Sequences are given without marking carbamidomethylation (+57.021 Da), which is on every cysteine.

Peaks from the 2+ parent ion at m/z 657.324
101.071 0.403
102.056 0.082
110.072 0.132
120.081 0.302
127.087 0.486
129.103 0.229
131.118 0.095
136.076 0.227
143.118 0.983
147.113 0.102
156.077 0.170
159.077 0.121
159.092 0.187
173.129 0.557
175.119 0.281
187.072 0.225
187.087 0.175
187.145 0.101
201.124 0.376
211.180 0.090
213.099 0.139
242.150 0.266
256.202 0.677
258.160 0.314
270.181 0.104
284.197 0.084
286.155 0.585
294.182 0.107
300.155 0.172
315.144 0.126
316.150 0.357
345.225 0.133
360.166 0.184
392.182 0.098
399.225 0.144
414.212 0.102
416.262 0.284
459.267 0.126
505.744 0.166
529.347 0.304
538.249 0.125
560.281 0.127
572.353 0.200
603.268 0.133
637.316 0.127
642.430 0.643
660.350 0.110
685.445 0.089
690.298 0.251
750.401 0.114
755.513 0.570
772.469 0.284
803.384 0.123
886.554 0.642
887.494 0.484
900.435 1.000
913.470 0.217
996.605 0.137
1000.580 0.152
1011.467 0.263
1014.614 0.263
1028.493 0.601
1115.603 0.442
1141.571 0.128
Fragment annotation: y1 = 156.077, y2 = 213.099, y3 = 360.166, y5 = 603.268, y6 = 690.298, y7 = 803.384, y8 = 900.435, y9 = 1028.493, b2 = 286.155, b3 = 414.212, y9-17 = 1011.467, y9-18^2 = 505.744, a2 = 258.160, imm. Q = 101.071, imm. H = 110.072, imm. F = 120.081, imm. W = 159.092
Peptide: VWQPLSGWFGH
Est. probability: 99%
Mods: none
Calculated mass: 1312.6353 Da
Explained intensity: 30%
Measured neutral mass: 1312.633 Da
Cleavage: one end was not made by the enzyme

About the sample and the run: The origin of the sample is Pseudomonas aeruginosa BWHPSA046. Experimental condition: strain: PAO1; material: total cell lysate; extract: streptavidin enrichment of desthiobiotin-clicked proteins. The proteins were cleaved with trypsin. For these measurements the instrument was Q Exactive Plus. Fragment peaks have been charge-reduced to 1+ wherever their charge could be determined.